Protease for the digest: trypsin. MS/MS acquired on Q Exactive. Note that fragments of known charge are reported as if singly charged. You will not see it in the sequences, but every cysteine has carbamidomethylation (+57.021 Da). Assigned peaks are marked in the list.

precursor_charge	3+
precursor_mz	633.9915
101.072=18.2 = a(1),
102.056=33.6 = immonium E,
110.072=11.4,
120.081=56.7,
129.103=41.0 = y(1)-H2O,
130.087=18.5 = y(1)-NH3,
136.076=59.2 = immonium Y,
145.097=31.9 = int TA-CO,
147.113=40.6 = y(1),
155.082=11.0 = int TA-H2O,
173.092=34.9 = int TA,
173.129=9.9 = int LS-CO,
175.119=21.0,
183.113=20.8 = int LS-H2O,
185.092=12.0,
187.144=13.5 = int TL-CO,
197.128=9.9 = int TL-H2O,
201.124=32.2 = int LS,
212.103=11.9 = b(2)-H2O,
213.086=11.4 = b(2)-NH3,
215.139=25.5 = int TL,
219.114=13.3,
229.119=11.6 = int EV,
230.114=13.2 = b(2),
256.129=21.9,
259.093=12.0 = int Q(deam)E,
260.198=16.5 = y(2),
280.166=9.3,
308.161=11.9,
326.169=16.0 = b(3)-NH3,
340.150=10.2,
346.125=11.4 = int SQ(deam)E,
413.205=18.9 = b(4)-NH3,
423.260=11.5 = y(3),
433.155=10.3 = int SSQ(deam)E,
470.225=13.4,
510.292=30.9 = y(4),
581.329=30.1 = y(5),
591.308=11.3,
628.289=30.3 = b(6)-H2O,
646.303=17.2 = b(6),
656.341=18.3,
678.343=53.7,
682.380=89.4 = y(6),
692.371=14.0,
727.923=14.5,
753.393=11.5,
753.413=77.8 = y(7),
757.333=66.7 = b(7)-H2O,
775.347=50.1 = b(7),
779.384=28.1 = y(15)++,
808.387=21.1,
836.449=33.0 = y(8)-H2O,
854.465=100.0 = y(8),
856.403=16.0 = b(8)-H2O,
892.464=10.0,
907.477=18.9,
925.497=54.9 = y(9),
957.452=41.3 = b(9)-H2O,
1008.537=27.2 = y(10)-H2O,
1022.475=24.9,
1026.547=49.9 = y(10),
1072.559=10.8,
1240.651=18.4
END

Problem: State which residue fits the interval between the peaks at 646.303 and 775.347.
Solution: gap=129.044; residue=glutamate (E); residue mass=129.043

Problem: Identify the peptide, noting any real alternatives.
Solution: QTLSSQ(deam)EVTATATASYLK (95%)

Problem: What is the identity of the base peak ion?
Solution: Ion: y(8). m/z: 854.465. Corresponds to the last 8 residues (TATASYLK), charge 1+.